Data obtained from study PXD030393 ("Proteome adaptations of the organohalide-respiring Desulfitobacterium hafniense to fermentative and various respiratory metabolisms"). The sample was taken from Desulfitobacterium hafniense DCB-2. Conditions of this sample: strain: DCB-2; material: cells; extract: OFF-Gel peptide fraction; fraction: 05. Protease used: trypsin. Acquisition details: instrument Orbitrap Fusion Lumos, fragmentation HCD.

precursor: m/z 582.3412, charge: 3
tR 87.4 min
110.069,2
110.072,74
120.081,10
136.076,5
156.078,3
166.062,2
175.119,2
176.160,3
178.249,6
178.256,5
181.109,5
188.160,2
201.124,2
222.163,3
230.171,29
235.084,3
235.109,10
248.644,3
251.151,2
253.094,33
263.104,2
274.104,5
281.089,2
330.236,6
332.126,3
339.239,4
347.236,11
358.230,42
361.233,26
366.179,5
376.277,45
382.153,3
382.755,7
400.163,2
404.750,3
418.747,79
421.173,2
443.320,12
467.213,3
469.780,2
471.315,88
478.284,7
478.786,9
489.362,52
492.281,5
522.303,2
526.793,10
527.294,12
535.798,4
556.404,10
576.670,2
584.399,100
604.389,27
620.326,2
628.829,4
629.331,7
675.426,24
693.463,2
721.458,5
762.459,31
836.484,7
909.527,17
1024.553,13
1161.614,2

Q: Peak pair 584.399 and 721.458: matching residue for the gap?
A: The step is 137.059; histidine (H) has residue mass 137.059 and matches it.

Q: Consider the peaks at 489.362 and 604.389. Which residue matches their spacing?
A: A gap of 115.027 fits aspartate (D), residue mass 115.027.

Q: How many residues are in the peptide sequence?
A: 11 residues in total.

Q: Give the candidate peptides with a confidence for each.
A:
- (+229.16)-QIIHDFSADIK(+229.16) | 99%

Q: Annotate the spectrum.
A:
| m/z | ion |
|---|---|
| 376.277 | y1 |
| 489.362 | y2 |
| 604.389 | y3 |
| 675.426 | y4 |
| 762.459 | y5 |
| 909.527 | y6 |
| 1024.553 | y7 |
| 1161.614 | y8 |
| 358.230 | b1 |
| 471.315 | b2 |
| 584.399 | b3 |
| 721.458 | b4 |
| 361.233 | b4^2 |
| 836.484 | b5 |
| 418.747 | b5^2 |
| 492.281 | b6^2 |
| 535.798 | b7^2 |
| 628.829 | b9^2 |
| 526.793 | b7-18^2 |
| 330.236 | a1 |
| 443.320 | a2 |
| 556.404 | a3 |
| 693.463 | a4 |
| 576.670 | prec-17^3 |
| 235.109 | internal FS |
| 251.151 | internal IH |
| 253.094 | internal HD |
| 263.104 | internal DF |
| 274.104 | internal SAD |
| 366.179 | internal IHD |
| 400.163 | internal HDF |
| 421.173 | internal DFSA |
| 110.072 | immonium H |
| 120.081 | immonium F |
| 230.171 | cleaved tag |
| 527.294 | b7-18^2 M+1 |